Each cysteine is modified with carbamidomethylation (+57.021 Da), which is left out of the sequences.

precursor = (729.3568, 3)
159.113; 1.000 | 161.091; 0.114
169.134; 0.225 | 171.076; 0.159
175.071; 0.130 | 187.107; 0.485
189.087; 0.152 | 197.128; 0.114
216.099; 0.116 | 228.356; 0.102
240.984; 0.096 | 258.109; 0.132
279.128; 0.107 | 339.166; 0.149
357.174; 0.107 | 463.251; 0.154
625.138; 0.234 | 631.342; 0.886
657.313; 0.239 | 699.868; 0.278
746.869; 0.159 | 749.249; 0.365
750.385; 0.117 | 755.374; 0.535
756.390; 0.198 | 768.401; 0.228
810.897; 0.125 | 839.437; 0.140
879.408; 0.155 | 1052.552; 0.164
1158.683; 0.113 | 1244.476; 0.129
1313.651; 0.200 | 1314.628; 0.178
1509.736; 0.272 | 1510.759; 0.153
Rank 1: SVTSSSQPVTCNVAHPATNTK
P(correct): 90%
Modified residues: only the fixed ones
Chemical formula: C89H148N28O34S
Monoisotopic mass: 2185.0433 Da
Mass error: +2.4 ppm
Share of listed intensity explained: 68%
Bonds covered: 8 of 20
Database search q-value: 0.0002
Peptide ends: one end was not made by the enzyme
Peak labels:
159.113 a2
161.091 TS-CO internal
169.134 PV-CO internal
171.076 TS-H2O internal
175.071 SS internal
187.107 b2
189.087 TS internal
197.128 PV internal
216.099 SQ internal
357.174 b4-H2O
463.251 y4
631.342 y6
657.313 y12²⁺
746.869 y14-NH3²⁺
750.385 y7-H2O
755.374 y14²⁺
768.401 y7
810.897 y15-NH3²⁺
839.437 y8
1052.552 y10
1509.736 y14

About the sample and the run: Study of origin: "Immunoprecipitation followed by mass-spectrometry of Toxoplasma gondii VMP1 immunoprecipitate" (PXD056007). Sample: Toxoplasma gondii RH. The sample: strain: RH TIR1; material: tachyzoites grown in human foreskin fibroblasts; genotype: parental (RHTIR1); treatment: no auxin (IAA); time: 48 h post-infection; extract: anti-HA immunoprecipitate. Protein digestion was performed with trypsin. The instrument was Q Exactive HF, and the fragmentation method was HCD.